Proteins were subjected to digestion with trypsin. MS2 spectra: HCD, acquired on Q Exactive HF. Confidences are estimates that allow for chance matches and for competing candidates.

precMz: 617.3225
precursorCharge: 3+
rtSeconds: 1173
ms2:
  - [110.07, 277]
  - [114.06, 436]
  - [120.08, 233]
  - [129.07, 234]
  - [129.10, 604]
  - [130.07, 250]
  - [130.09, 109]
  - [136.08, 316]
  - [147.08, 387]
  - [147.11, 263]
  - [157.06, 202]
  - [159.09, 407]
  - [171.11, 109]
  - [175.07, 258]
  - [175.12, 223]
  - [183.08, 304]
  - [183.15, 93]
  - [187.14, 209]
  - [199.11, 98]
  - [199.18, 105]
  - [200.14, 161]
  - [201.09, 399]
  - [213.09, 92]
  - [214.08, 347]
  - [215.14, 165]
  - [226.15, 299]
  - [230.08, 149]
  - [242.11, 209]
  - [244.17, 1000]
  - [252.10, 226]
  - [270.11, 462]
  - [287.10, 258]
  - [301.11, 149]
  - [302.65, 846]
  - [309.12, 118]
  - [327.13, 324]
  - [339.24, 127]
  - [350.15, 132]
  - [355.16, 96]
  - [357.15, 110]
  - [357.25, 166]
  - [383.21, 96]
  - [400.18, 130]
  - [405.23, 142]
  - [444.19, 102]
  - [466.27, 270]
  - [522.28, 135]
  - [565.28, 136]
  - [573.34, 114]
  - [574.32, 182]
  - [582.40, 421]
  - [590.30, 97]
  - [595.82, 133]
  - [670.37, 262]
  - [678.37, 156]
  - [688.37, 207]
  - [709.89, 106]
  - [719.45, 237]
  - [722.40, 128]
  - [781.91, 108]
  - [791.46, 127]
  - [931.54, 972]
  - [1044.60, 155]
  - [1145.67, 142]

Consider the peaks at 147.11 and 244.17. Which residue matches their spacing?
Taking the difference yields 97.06, in agreement with proline (P), residue mass 97.05.

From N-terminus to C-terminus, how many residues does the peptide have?
Peptide length = 17 residues.

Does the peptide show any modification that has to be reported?
Yes. Modification entry: acetylation on the N-terminus.

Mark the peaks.
147.11 is y1, 244.17 is y2, 357.25 is y3, 582.40 is y5, 719.45 is y6, 931.54 is y8, 466.27 is y8++, 1044.60 is y9, 1145.67 is y10, 573.34 is y10++, 709.89 is y12++, 781.91 is y14++, 114.06 is b1, 201.09 is b2, 129.10 is y1-H2O, 130.09 is y1-NH3, 226.15 is y2-H2O, 339.24 is y3-H2O, 183.08 is b2-H2O, 270.11 is b3-H2O, 327.13 is b4-H2O, 147.08 is SS-CO internal, 157.06 is SS-H2O internal, 175.07 is SS internal, 187.14 is TL-CO internal, 213.09 is PD internal, 215.14 is TL internal, 350.15 is PDH internal, 110.07 is immonium H, 159.09 is immonium W

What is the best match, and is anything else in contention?
[Acetyl]-ASSGSSWTLPDHPKLPK
Confidence: very high, 99%
Not ruled out: none